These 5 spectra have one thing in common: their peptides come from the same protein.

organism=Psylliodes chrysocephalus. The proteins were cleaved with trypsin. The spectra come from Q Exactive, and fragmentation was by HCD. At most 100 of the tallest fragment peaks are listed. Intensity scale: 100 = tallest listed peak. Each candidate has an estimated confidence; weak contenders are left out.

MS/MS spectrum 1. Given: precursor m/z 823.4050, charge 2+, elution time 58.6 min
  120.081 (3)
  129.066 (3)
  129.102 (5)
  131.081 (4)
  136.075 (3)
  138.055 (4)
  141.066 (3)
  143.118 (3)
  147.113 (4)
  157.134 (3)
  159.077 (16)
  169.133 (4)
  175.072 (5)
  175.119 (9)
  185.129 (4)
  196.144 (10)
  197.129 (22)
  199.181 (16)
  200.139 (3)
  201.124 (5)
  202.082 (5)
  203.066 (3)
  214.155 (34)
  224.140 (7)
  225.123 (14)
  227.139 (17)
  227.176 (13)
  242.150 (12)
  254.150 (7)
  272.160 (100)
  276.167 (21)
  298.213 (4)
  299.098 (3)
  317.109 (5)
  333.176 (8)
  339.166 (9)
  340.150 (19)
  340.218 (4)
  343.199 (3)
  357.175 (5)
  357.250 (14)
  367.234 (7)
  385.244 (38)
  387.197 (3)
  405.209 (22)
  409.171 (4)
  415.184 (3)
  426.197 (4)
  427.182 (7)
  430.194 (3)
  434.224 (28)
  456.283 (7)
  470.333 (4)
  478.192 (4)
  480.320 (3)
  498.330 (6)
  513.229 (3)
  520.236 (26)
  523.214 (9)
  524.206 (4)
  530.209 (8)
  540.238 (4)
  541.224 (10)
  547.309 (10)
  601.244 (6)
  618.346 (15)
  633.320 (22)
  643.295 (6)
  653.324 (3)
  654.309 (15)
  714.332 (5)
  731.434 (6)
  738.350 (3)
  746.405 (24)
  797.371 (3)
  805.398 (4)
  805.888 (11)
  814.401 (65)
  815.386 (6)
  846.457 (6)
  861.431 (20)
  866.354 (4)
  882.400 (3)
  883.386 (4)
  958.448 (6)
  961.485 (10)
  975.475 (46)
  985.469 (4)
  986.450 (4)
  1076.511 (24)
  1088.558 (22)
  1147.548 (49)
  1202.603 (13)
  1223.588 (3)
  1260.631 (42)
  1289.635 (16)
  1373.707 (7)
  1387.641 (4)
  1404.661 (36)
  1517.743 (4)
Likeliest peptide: QLDSNLNDLLDETR, near certain, 99%
Fragment assignments: int. DS-CO at 175.072; y1 at 175.119; int. LL-CO at 199.181; int. SN at 202.082; int. DS at 203.066; a2 at 214.155; b2-H2O at 224.140; b2-NH3 at 225.123; int. LL at 227.176; b2 at 242.150; y2 at 276.167; int. DSN-H2O at 299.098; int. DSN at 317.109; b3-H2O at 339.166; b3-NH3 at 340.150; b3 at 357.175; y3-H2O at 387.197; y3 at 405.209; b4-H2O at 426.197; b4-NH3 at 427.182; int. LDSN at 430.194; y4 at 520.236; b5-H2O at 540.238; b5-NH3 at 541.224; y5 at 633.320; b6-H2O at 653.324; b6-NH3 at 654.309; y6 at 746.405; prec-H2O++ at 814.401; y7 at 861.431; b8-H2O at 882.400; b8-NH3 at 883.386; y8-NH3 at 958.448; y8 at 975.475; y9 at 1088.558; y10 at 1202.603; b11-H2O at 1223.588; y11 at 1289.635; y12-NH3 at 1387.641; y12 at 1404.661; y13 at 1517.743

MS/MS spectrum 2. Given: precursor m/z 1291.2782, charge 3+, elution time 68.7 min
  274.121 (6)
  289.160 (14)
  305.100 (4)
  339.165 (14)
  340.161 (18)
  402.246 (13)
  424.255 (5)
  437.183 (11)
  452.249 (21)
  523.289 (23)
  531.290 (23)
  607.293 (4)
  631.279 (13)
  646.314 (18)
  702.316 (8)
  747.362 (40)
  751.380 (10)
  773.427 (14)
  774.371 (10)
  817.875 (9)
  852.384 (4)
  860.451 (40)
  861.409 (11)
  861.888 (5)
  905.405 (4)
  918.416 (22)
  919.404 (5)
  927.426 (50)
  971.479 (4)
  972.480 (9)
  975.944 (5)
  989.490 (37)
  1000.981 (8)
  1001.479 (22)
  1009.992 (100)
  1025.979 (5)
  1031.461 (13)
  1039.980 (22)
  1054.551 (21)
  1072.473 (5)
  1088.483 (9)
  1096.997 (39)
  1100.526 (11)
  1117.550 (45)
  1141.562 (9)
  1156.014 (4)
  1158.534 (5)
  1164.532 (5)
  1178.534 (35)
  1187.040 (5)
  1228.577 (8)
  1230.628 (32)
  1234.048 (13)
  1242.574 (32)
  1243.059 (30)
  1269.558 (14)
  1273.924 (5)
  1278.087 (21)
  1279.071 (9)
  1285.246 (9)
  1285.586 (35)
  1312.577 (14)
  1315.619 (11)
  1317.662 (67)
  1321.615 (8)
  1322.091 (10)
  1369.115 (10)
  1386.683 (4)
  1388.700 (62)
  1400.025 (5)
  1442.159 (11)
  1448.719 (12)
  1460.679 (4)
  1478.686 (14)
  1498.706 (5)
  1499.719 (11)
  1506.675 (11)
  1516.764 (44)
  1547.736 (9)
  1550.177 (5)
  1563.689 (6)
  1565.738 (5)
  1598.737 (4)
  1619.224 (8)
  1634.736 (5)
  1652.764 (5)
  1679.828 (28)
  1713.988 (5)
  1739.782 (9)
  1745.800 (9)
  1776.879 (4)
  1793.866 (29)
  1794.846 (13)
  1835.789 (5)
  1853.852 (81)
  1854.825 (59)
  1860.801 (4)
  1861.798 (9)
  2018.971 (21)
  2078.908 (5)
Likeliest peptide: (pyro)-QLNLALHSGHSSSYSSSNPQNYQASLQELTDELNR, near certain, 99%
Fragment assignments: y2 at 289.160; b3 at 339.165; int. NPQ at 340.161; y3 at 402.246; a4 at 424.255; b4 at 452.249; b5 at 523.289; y4 at 531.290; int. PQNYQ at 631.279; y5 at 646.314; int. PQNYQA at 702.316; y6 at 747.362; b7 at 773.427; b15-H2O++ at 774.371; b16-H2O++ at 817.875; b8 at 860.451; b17-H2O++ at 861.409; b17-NH3++ at 861.888; b18-H2O++ at 918.416; b18++ at 927.426; y8-H2O at 971.479; y8-NH3 at 972.480; b19++ at 975.944; y8 at 989.490; y17-H2O++ at 1000.981; y17-NH3++ at 1001.479; y17++ at 1009.992; b20-NH3++ at 1031.461; b20++ at 1039.980; b10 at 1054.551; b21-NH3++ at 1088.483; b21++ at 1096.997; y9-NH3 at 1100.526; y9 at 1117.550; b11 at 1141.562; b22++ at 1178.534; y10 at 1230.628; b23-NH3++ at 1234.048; b23++ at 1242.574; b24-NH3++ at 1269.558; b24++ at 1278.087; y22++ at 1279.071; prec-H2O+++ at 1285.246; prec-NH3+++ at 1285.586; b25-H2O++ at 1312.577; b13 at 1315.619; y11 at 1317.662; b25++ at 1321.615; b26-H2O++ at 1369.115; y12 at 1388.700; b27++ at 1442.159; b14-H2O at 1460.679; b14 at 1478.686; y13-NH3 at 1499.719; b28++ at 1506.675; y13 at 1516.764; b15-H2O at 1547.736; y28++ at 1550.177; b15 at 1565.738; b16-H2O at 1634.736; b16 at 1652.764; y14 at 1679.828; b17 at 1739.782; y15 at 1793.866; b18 at 1853.852; y17 at 2018.971

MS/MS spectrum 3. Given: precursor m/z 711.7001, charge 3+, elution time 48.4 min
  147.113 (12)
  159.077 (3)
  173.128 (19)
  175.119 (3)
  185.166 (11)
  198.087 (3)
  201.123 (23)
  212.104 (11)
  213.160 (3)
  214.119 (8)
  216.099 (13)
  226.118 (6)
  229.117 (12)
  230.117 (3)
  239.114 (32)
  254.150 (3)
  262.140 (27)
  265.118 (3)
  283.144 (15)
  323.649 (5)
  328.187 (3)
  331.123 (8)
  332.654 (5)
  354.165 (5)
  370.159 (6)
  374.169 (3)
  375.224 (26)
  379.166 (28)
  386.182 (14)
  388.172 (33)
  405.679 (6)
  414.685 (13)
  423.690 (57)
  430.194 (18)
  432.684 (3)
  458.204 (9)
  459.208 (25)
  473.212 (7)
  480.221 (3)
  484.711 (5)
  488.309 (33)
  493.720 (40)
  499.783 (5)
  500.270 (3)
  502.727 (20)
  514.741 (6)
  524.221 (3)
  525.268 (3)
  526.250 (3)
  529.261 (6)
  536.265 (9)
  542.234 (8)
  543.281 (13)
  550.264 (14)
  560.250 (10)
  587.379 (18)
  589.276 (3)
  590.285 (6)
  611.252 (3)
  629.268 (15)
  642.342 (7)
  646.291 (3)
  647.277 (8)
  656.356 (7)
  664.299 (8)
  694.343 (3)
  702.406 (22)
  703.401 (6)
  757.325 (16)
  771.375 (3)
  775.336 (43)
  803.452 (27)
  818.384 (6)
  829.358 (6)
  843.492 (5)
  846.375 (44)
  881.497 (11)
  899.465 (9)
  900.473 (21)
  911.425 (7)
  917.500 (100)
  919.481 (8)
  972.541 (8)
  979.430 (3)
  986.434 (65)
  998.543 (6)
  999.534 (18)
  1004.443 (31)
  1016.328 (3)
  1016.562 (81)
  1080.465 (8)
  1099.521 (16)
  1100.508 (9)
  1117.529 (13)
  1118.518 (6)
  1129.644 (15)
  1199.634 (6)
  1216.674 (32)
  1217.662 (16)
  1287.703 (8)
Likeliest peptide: THFSSSQAASLVNTDVLLDK, near certain, 99%
Fragment assignments: y1 at 147.113; int. AS at 159.077; int. SL-CO at 173.128; int. LV-CO at 185.166; int. SQ-H2O at 198.087; int. SL at 201.123; int. LV at 213.160; int. VN at 214.119; int. SQ at 216.099; int. LD at 229.117; b2 at 239.114; y2 at 262.140; int. DVL at 328.187; int. NTD at 331.123; int. SSQA at 374.169; y3 at 375.224; b7-H2O++ at 379.166; b3 at 386.182; b7++ at 388.172; b8-H2O++ at 414.685; b8++ at 423.690; int. VNTD at 430.194; b9++ at 459.208; b4 at 473.212; y4 at 488.309; b10-H2O++ at 493.720; y9-H2O++ at 499.783; y9-NH3++ at 500.270; b10++ at 502.727; b5-H2O at 542.234; b11-H2O++ at 550.264; b5 at 560.250; y5 at 587.379; b6-H2O at 629.268; b6 at 647.277; y6 at 702.406; b7-H2O at 757.325; b7 at 775.336; y7 at 803.452; a8 at 818.384; b8 at 846.375; y8-NH3 at 900.473; y8 at 917.500; b10-H2O at 986.434; y9-H2O at 998.543; y9-NH3 at 999.534; b10 at 1004.443; y9 at 1016.562; b11-H2O at 1099.521; b11-NH3 at 1100.508; b11 at 1117.529; y10 at 1129.644; y11 at 1216.674; y12 at 1287.703

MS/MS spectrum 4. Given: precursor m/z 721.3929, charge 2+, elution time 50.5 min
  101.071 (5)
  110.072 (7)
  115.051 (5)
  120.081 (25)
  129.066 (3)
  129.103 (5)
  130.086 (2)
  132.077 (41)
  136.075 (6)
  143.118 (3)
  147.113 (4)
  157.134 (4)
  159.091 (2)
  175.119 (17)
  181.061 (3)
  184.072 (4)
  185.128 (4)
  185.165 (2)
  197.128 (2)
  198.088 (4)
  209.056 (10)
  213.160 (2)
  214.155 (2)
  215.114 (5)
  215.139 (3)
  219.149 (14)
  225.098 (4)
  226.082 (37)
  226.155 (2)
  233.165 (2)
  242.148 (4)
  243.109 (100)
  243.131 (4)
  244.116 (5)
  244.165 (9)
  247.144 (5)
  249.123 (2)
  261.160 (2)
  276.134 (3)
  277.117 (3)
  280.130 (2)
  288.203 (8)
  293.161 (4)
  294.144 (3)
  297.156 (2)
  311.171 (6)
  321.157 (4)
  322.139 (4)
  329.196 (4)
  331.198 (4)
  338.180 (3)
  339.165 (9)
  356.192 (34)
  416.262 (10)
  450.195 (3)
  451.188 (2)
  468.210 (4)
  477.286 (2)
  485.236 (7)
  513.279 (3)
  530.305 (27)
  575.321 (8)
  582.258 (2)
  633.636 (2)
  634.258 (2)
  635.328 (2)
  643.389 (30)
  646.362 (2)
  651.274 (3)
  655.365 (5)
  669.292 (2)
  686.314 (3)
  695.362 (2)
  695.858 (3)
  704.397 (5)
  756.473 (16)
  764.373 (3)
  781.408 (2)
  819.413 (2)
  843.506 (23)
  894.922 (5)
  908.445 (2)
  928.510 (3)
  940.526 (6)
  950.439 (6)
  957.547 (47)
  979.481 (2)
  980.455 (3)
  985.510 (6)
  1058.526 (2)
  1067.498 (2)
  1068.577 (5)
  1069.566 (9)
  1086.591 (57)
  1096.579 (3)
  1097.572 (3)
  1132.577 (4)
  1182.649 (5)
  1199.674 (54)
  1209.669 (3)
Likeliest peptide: NQLENSLLNQLR, near certain, 99%
Fragment assignments: imm Q at 101.071; y1 at 175.119; int. QL-CO at 214.155; a2 at 215.114; b2-H2O at 225.098; b2-NH3 at 226.082; int. QL at 242.148; b2 at 243.109; y2 at 288.203; b3-H2O at 338.180; b3-NH3 at 339.165; b3 at 356.192; y3 at 416.262; b4-NH3 at 468.210; b4 at 485.236; y4-NH3 at 513.279; y4 at 530.305; b5-NH3 at 582.258; y5 at 643.389; y11-H2O++ at 655.365; b6 at 686.314; y6 at 756.473; y7 at 843.506; y8-NH3 at 940.526; y8 at 957.547; y9-H2O at 1068.577; y9-NH3 at 1069.566; y9 at 1086.591; y10-NH3 at 1182.649; y10 at 1199.674

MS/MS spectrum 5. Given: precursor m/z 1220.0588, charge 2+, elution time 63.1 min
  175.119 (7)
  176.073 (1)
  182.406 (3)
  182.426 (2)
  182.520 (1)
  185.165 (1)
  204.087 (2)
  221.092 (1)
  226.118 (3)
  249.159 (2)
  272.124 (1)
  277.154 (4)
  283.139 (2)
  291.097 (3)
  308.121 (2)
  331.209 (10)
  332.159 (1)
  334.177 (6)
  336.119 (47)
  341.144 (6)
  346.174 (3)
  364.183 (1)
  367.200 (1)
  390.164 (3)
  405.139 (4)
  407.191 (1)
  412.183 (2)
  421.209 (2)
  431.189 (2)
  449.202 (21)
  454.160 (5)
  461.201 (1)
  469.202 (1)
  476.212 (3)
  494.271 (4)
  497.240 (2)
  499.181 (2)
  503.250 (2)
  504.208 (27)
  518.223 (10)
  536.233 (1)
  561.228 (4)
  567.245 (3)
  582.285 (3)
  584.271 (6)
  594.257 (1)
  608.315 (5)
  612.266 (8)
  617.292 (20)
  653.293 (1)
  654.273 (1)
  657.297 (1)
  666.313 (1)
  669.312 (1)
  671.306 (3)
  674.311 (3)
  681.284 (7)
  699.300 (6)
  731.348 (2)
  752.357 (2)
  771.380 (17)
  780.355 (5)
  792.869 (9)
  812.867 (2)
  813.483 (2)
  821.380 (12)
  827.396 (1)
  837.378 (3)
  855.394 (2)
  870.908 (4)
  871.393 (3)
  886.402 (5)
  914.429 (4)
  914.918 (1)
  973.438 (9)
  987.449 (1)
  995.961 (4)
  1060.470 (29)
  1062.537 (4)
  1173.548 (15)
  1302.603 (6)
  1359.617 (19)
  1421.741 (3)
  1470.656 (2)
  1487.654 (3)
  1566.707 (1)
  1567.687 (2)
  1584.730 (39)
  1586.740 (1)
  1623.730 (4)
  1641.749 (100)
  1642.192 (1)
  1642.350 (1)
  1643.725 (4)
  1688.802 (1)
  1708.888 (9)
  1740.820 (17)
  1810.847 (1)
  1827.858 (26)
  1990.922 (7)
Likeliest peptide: DGYLYSVGPQGEISSDYNYGVR, near certain, 99%
Fragment assignments: y1 at 175.119; int. GY at 221.092; int. PQ at 226.118; int. YL-CO at 249.159; int. YL at 277.154; int. GPQ at 283.139; a3 at 308.121; y3 at 331.209; int. GYL at 334.177; b3 at 336.119; int. YSVG at 407.191; int. PQGE at 412.183; a4 at 421.209; b4-H2O at 431.189; b4 at 449.202; y4 at 494.271; int. GYLY at 497.240; a5 at 584.271; b5-H2O at 594.257; y5 at 608.315; b5 at 612.266; y12-H2O++ at 671.306; b6-H2O at 681.284; b6 at 699.300; y6 at 771.380; b7-H2O at 780.355; y14++ at 792.869; y15-NH3++ at 812.867; y15++ at 821.380; a8 at 827.396; b8-H2O at 837.378; b8 at 855.394; y16++ at 870.908; y7 at 886.402; y17++ at 914.429; y8 at 973.438; y18-NH3++ at 987.449; y18++ at 995.961; y9 at 1060.470; y10 at 1173.548; y11 at 1302.603; y12 at 1359.617; y13-NH3 at 1470.656; y14-H2O at 1566.707; y14 at 1584.730; y15-H2O at 1623.730; y15 at 1641.749; y16 at 1740.820; y17 at 1827.858; y18 at 1990.922

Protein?
Uncharacterized protein (PSYICH_LOCUS3281, A0A9P0CEZ3).